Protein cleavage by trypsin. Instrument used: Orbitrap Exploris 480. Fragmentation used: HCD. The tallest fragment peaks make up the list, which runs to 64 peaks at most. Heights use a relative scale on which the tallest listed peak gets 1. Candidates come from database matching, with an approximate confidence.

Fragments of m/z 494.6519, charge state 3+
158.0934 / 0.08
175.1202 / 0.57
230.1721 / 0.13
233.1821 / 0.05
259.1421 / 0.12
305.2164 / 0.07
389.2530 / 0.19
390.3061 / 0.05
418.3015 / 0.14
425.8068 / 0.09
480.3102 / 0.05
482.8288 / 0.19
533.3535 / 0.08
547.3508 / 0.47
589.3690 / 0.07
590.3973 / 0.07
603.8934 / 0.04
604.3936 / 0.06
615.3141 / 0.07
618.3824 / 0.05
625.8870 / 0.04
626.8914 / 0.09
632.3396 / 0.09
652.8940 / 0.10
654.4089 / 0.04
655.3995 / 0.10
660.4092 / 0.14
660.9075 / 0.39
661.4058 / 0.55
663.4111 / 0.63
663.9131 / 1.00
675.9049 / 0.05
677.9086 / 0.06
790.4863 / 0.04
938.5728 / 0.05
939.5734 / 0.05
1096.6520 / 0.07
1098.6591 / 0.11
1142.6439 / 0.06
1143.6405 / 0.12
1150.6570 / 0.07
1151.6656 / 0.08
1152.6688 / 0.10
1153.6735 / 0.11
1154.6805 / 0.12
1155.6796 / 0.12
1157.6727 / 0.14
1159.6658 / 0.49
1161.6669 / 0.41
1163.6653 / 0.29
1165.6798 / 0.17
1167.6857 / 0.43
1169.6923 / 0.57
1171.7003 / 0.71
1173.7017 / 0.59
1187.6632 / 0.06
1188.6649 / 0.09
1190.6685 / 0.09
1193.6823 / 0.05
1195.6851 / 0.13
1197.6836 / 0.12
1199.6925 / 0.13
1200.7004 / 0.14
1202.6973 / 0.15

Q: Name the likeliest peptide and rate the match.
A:
1. [+304.2071]-LK[+304.2071]NEITR, 95%

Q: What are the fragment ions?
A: 175.1202 (y1+) | 547.3508 (b4++) | 389.2530 (y3+) | 482.8288 (b3++) | 418.3015 (b1+) | 259.1421 (y2-NH3+) | 632.3396 (y5+) | 425.8068 (b2++) | 158.0934 (y1-NH3+) | 305.2164 (whole tag) | 615.3141 (y5-NH3+) | 604.3936 (b5++ 13C) | 390.3061 (a1+) | 603.8934 (b5++)